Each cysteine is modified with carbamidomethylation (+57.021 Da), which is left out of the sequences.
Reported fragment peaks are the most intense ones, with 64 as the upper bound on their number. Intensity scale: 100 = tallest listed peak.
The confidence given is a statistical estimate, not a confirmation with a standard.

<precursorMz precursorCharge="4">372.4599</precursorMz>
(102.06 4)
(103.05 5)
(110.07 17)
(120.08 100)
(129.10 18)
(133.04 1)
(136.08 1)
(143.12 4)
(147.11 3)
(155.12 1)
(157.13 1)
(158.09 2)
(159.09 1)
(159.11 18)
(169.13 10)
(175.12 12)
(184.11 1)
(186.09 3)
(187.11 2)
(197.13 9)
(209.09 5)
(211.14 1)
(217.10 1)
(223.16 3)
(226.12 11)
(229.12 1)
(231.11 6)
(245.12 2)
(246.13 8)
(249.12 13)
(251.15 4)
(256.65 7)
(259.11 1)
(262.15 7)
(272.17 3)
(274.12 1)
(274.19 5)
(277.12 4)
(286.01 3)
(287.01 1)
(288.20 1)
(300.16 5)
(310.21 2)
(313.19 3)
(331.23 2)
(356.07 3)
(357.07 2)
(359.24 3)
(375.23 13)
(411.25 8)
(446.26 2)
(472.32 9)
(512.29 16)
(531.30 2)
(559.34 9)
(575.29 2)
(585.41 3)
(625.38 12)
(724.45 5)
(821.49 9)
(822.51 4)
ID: FEFNKPVIHISR
Reliability: confident
Other possibilities: -
Modified residues: none; Molecular formula: C70H107N19O17; Calculated monoisotopic mass: 1485.8092 Da; Mass error: +0.8 ppm; Explained intensity: 63%; Source protein: Dolichyl-diphosphooligosaccharide--protein glycosyltransferase subunit 1 (NCU02541, Q7SHS3)
Fragment ions: {"y(1)": 175.12, "y(2)": 262.15, "y(3)": 375.23, "y(4)": 512.29, "y(4)^2": 256.65, "y(5)": 625.38, "y(5)^2": 313.19, "y(6)": 724.45, "y(7)": 821.49, "y(7)^2": 411.25, "b(2)": 277.12, "y(1)-NH3": 158.09, "y(2)-NH3": 245.12, "b(2)-H2O": 259.11, "a(2)": 249.12, "internal-PV-CO": 169.13, "internal-PV": 197.13, "internal-IH-CO": 223.16, "internal-IH": 251.15, "internal-PVI": 310.21, "immonium E": 102.06, "immonium H": 110.07, "immonium F": 120.08}

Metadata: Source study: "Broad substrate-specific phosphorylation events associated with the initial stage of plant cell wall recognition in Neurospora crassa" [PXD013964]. The sample analysed here came from Neurospora crassa. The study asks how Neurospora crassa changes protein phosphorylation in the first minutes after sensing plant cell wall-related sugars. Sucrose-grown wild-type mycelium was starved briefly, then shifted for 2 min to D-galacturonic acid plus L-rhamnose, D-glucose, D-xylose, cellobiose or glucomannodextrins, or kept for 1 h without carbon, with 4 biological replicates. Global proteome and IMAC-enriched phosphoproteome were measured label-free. Conditions of this sample: strain: FGSC 2489; genotype: wild type; medium: Vogel's salts, pre-grown on 2% sucrose; treatment: glucomannodextrins; dose: 2 mM; time: 2 minute. Proteins were subjected to digestion with trypsin. Instrument = Q Exactive.